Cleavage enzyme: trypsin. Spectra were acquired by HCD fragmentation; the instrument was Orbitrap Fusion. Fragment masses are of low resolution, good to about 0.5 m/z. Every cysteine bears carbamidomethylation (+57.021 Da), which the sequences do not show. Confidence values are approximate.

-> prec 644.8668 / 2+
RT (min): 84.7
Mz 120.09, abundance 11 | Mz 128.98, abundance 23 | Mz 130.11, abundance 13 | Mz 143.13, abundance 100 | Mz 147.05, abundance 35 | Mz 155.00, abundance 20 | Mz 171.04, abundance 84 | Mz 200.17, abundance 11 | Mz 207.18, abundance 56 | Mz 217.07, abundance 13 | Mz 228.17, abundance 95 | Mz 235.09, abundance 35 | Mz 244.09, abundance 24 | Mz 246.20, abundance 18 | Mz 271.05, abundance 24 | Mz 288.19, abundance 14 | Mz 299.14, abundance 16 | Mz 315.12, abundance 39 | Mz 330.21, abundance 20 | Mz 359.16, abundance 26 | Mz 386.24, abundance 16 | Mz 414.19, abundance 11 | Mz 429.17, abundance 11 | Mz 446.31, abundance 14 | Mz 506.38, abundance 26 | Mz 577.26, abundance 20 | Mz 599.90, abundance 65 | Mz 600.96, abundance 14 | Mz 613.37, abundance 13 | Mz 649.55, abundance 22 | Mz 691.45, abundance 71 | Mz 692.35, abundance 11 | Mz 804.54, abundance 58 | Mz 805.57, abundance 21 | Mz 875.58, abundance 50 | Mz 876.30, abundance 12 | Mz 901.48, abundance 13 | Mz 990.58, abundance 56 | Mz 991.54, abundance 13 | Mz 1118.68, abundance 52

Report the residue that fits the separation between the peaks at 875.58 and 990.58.
gap=115.00; residue=aspartate (D); residue mass=115.03

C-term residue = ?
Lysine (K)

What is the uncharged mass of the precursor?
The expression (m/z − 1.00728) × 2 evaluates to 1287.719 Da.

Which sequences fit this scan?
#1 VAGADALNAFLVK (prob. 99%)

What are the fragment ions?
143.13 -> a2, 228.17 -> b3, 171.04 -> b2, 691.45 -> y6, 804.54 -> y7, 990.58 -> y9, 1118.68 -> y11, 875.58 -> y8, 147.05 -> y1, 359.16 -> y3, 506.38 -> y4, 805.57 -> y7 13C, 577.26 -> y5, 246.20 -> y2, 386.24 -> a5, 299.14 -> b4, 991.54 -> y9 13C, 120.09 -> Imm-F, 692.35 -> y6 13C, 414.19 -> b5, 200.17 -> a3